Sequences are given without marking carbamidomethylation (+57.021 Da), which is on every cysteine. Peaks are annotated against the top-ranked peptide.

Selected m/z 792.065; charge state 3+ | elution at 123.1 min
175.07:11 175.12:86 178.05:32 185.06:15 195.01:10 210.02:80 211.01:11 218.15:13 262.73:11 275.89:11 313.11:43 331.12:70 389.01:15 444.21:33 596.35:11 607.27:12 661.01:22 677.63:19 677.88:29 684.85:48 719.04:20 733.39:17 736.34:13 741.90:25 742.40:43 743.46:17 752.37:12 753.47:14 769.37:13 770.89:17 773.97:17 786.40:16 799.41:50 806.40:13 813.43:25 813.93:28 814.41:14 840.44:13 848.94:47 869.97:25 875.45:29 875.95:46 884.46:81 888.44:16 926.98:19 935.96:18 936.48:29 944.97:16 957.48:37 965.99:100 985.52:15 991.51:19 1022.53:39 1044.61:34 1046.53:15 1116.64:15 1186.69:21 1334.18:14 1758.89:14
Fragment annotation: y16++ at 965.99, y1 at 175.12, y15++ at 884.46, b3 at 331.12, y13++ at 799.41, y14++ at 848.94, y15-NH3++ at 875.95, y12++ M+1 at 742.40, b3-H2O at 313.11, y17++ at 1022.53, y16-NH3++ at 957.48, b4 at 444.21, y15-H2O++ at 875.45, y12++ at 741.90, y12-NH3++ at 733.39, b2-H2O at 185.06, b5 at 607.27, a2 at 175.07
Top hit: DSQLYAVDYETLTRPFSGRR
Confidence: fairly high
Calculated monoisotopic mass: 2373.1713 Da | Matched intensity: 49% | Observed mass: 2373.173 Da | Residues the ladder does not order: D1-Q3, Y9-R19

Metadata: The study covers Homo sapiens and Mus musculus. Enzyme: trypsin. Run on Q Exactive.